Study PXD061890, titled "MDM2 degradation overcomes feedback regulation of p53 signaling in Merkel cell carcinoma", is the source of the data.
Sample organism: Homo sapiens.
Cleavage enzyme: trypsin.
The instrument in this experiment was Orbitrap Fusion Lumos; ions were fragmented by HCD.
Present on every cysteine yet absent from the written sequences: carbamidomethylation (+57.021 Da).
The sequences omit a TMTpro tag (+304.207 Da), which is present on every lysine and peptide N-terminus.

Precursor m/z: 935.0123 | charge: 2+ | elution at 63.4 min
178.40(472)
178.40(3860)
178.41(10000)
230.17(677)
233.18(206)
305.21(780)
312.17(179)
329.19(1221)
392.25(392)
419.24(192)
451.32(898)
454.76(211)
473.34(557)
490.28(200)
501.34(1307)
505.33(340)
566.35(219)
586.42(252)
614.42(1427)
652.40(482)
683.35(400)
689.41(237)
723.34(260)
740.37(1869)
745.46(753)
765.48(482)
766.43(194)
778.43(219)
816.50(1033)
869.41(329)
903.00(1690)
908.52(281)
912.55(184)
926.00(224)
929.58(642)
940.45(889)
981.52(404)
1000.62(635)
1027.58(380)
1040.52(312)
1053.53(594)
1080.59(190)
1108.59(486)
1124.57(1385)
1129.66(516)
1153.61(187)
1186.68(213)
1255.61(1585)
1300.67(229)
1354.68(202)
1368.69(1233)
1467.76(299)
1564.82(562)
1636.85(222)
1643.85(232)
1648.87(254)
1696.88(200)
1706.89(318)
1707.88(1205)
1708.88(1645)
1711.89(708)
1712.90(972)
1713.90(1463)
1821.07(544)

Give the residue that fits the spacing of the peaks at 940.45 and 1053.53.
The two peaks differ by 113.08; this matches leucine or isoleucine (L/I), residue mass 113.08.

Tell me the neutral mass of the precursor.
The value is 1868.010 Da, the product of (m/z − 1.00728) and 2.

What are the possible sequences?
PVLMALAEGPGAEGPR
Posterior probability: 0.99

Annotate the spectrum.
329.19 = y3, 683.35 = y7, 740.37 = y8, 869.41 = y9, 940.45 = y10, 1053.53 = y11, 1124.57 = y12, 1255.61 = y13, 1368.69 = y14, 1467.76 = y15, 501.34 = b2, 614.42 = b3, 745.46 = b4, 816.50 = b5, 929.58 = b6, 1000.62 = b7, 1129.66 = b8, 1186.68 = b9, 312.17 = y3-NH3, 723.34 = y8-NH3, 473.34 = a2, 586.42 = a3, 926.00 = precursor-H2O++, 305.21 = cleaved tag

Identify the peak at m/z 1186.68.
m/z 1186.68: b9, the first 9 residues (PVLMALAEG), charge 1+.

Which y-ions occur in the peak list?
y3, y7, y8, y9, y10, y11, y12, y13, y14 and y15.

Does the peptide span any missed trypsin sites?
It has none.